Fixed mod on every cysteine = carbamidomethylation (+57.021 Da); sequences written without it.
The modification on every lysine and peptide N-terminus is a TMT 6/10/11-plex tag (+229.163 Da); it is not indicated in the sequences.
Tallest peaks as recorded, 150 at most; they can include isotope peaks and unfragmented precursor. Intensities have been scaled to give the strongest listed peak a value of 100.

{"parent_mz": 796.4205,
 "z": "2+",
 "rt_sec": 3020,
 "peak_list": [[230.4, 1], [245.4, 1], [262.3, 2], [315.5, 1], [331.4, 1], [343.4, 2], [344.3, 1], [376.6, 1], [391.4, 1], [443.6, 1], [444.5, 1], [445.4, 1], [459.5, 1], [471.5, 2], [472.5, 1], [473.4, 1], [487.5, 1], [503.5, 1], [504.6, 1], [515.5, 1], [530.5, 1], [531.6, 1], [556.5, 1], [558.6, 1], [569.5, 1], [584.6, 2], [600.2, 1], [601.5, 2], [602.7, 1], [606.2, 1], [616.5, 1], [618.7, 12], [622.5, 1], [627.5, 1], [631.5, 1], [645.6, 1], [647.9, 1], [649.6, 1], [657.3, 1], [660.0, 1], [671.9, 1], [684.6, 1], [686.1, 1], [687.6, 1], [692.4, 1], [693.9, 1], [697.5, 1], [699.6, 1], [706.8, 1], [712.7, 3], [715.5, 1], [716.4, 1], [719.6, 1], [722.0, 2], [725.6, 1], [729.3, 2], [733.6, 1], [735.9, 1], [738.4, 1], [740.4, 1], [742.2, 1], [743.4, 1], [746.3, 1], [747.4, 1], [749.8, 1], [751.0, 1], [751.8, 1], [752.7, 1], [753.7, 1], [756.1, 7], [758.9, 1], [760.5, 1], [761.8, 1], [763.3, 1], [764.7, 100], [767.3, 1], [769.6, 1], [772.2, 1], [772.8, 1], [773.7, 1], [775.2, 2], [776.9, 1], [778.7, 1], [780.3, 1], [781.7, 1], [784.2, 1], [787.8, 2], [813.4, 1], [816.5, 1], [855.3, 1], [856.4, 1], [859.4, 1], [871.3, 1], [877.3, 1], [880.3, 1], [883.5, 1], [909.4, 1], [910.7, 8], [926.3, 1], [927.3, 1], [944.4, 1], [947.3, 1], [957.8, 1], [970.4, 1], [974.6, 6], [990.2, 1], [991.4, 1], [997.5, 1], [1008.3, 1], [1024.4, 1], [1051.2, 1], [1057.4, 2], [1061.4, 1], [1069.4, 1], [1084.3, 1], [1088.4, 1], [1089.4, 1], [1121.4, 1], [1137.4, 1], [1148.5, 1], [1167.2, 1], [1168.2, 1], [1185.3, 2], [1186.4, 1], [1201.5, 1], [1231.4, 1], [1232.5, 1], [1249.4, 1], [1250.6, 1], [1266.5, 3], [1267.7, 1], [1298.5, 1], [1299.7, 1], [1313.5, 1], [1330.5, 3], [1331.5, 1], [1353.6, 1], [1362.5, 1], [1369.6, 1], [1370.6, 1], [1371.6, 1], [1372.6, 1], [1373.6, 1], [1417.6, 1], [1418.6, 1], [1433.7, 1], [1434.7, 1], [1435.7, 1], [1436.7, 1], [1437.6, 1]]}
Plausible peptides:
1. LQLQM[Oxidation]DNLESR (99%)
Modifications: oxidation on M5
Elemental formula: C63[13C]4H115N18[15N]O23S
Calculated monoisotopic mass: 1590.8238 Da
Precursor mass error: +1.6 ppm
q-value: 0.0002
Stretches of unproven order: L1-Q2, M5-D6, N7-E9, S10-R11
Explained peaks:
y2: 262.3
y5: 618.7
b2: 471.5
b3: 584.6
b4: 712.7
b6: 974.6
y5-NH3: 601.5
p-H2O^2+: 787.8
b2 isotope: 472.5
y5-NH3 isotope: 602.7

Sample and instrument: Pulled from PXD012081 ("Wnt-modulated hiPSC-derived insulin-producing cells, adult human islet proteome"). Sample source (organism): Homo sapiens. Conditions of this sample: run type: fraction series; material: hiPSC-derived pancreatic endocrine cells and adult pancreatic islets (mixed in TMT pool); extract: basic pH reversed-phase peptide fraction. Proteolytic enzyme: trypsin. Peptides were fragmented with CID and the spectra were recorded on Orbitrap Fusion. The fragment scans are low resolution (about ±0.5 m/z).